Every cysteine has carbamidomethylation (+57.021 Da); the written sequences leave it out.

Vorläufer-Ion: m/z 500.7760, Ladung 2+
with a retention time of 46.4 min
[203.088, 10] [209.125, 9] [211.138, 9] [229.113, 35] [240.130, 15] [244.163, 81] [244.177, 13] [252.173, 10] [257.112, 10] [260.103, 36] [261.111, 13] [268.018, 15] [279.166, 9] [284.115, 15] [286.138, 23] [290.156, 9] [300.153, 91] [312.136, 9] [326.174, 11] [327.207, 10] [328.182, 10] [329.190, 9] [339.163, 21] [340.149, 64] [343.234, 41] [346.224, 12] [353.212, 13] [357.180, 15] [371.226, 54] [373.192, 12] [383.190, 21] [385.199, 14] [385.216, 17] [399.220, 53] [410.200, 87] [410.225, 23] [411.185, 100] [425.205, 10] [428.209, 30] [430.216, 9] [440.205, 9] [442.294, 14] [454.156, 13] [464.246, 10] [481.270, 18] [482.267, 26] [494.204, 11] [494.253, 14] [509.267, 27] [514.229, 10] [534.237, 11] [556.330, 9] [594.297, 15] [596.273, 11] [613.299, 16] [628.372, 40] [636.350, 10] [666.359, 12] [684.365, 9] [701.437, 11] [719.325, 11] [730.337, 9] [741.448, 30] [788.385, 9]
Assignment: MQLDAVVPK (strong, 95%)
Mods: none
Formula: C44H77N11O13S
Calculated mass: 999.5423 Da
Error: -4.8 ppm
Intensity explained: 36%
Bond coverage: 5 of 8
Neutral mass: 999.537 Da
Order not fixed by the main ion series: M1-Q2, D4-A5, P8-K9
Assignments: y2 244.163; y3 343.234; y4 442.294; y6 628.372; y7 741.448; y7++ 371.226; b2 260.103; b3 373.192; int DAV 286.138; int LDA 300.153; int LDAV 399.220; int QLDA 428.209

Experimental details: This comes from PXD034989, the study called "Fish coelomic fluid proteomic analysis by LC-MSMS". Proteolysis was carried out with trypsin. Instrument for these spectra: timsTOF Pro.